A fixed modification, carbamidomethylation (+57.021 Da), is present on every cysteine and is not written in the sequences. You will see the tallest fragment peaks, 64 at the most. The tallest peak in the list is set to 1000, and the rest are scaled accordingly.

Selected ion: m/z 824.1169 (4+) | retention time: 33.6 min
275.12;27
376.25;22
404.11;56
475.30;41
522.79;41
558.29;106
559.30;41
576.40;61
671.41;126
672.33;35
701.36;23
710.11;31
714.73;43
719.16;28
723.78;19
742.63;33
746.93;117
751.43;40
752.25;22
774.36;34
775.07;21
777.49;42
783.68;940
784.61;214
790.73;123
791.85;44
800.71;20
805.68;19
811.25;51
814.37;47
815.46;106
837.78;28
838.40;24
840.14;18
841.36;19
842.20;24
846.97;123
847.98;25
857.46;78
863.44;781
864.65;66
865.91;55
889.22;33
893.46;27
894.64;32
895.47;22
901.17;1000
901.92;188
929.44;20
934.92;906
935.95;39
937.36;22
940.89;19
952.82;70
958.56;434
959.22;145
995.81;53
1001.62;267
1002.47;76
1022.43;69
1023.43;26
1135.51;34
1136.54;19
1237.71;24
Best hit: not identified
Observed mass: 3292.438 Da

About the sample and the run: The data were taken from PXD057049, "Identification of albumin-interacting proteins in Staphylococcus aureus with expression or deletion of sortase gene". Source organism: Staphylococcus aureus. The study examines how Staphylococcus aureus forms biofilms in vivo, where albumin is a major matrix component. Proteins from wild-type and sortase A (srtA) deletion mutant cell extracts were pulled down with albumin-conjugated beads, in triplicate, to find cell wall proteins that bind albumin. Conditions of this sample: genotype: srtA deletion; treatment: albumin bait; extract: albumin pull-down. Enzyme: trypsin. The measurements used LTQ Orbitrap Elite as the mass spectrometer and CID for fragmentation. Fragments were measured at unit resolution, so match them within 0.5 m/z.